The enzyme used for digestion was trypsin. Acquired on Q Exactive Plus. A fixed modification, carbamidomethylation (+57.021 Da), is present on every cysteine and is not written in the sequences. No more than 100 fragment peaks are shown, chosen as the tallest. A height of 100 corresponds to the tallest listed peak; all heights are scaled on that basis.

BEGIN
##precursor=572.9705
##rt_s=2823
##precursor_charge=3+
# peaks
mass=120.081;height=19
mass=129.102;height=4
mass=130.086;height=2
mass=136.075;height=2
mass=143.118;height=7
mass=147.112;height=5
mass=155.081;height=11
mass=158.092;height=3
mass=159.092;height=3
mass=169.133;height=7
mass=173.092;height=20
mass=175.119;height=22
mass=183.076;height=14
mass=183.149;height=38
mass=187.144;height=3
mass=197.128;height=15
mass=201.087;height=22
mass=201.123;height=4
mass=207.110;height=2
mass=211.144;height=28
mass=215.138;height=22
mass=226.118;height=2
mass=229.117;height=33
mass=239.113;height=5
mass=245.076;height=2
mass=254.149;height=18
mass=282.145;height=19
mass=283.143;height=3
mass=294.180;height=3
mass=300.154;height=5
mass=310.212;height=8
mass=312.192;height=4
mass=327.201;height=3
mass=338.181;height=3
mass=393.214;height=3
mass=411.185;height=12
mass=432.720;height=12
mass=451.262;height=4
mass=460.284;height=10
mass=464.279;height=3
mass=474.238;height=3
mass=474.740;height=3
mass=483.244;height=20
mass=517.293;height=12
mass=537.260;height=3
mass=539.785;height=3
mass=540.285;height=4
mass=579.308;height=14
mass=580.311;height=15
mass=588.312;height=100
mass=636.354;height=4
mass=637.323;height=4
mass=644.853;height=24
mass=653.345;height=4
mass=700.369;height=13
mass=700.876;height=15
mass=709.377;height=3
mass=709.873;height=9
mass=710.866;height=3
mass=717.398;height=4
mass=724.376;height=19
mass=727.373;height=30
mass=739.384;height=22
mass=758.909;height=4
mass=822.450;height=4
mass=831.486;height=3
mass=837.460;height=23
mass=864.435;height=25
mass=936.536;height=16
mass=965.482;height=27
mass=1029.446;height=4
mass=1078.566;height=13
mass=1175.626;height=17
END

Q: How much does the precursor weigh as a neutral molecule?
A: Neutral mass: 1715.890 Da; formula: (m/z − 1.00728) × 3.

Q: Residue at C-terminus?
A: R (arginine).

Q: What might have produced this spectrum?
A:
- EAVELPLTHFELYR, 99%

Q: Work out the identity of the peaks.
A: 588.312 y(9)^2, 183.149 LP-CO internal, 229.117 VE internal, 727.373 y(5), 211.144 LP internal, 965.482 y(7), 864.435 y(6), 644.853 y(10)^2, 215.138 LT internal, 175.119 y(1), 201.087 b(2), 173.092 a(2), 483.244 y(7)^2, 120.081 imm(F), 282.145 b(3)-H2O, 1175.626 y(9), 580.311 y(4), 700.876 y(11)-H2O^2 M+1, 197.128 LT-H2O internal, 183.076 b(2)-H2O, 579.308 y(9)-H2O^2, 1078.566 y(8), 700.369 y(11)-H2O^2, 432.720 y(6)^2, 411.185 b(4)-H2O, 300.154 b(3), 239.113 TH internal, 451.262 y(3), 312.192 PLT internal, 758.909 y(12)^2, 201.123 VE-CO internal, 540.285 y(8)^2 M+1, 539.785 y(8)^2, 158.092 y(1)-NH3, 187.144 LT-CO internal, 338.181 y(2), 709.377 y(11)^2, 294.180 PLT-H2O internal, 474.740 y(7)-H2O^2 M+1, 474.238 y(7)-H2O^2, 136.075 imm(Y)

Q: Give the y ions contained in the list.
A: y1, y2, y3, y4, y5, y6, y7, y8, y9, y10, y11 and y12.

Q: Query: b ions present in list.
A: b2 and b3.